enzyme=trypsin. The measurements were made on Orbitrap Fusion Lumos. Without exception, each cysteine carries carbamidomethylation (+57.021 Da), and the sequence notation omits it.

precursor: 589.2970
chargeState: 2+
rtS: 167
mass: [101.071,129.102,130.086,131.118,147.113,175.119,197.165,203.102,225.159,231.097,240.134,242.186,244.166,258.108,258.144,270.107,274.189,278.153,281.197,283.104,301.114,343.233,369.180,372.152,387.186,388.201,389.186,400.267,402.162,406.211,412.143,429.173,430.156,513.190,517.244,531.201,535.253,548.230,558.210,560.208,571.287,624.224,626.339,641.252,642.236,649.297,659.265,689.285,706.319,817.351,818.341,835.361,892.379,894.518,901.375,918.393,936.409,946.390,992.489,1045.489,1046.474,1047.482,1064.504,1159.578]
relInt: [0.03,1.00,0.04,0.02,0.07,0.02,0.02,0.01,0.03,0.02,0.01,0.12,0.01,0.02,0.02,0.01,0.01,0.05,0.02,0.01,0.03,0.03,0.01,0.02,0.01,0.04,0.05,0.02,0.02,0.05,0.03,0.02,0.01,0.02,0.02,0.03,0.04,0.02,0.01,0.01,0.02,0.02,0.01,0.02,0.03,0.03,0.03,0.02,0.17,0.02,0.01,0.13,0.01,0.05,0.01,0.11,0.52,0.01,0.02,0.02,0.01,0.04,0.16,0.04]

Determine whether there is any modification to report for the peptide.
Negative.

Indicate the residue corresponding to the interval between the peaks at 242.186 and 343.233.
They sit 101.047 apart, and that matches threonine (T) (residue mass 101.048).

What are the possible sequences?
LKTEGNEQMK
ID confidence: 99%

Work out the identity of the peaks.
101.071 → imm Q
129.102 → y1-H2O+
130.086 → y1-NH3+
147.113 → y1+
203.102 → int. TE-CO
225.159 → b2-NH3+
231.097 → int. TE
242.186 → b2+
258.108 → int. EQ
278.153 → y2+
283.104 → int. EGN-H2O
301.114 → int. EGN
343.233 → b3+
372.152 → int. NEQ
388.201 → y3-H2O+
389.186 → y3-NH3+
402.162 → int. TEGN
406.211 → y3+
429.173 → int. GNEQ
430.156 → int. EGNE
517.244 → y4-H2O+
535.253 → y4+
649.297 → y5+
689.285 → y6-NH3+
706.319 → y6+
817.351 → y7-H2O+
818.341 → y7-NH3+
835.361 → y7+
918.393 → y8-H2O+
936.409 → y8+
1047.482 → y9-NH3+
1064.504 → y9+

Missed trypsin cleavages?
1 altogether: after K2.

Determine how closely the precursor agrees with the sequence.
By calculation the m/z is 589.2977, which means an error of -1.2 ppm.

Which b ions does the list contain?
b2 and b3.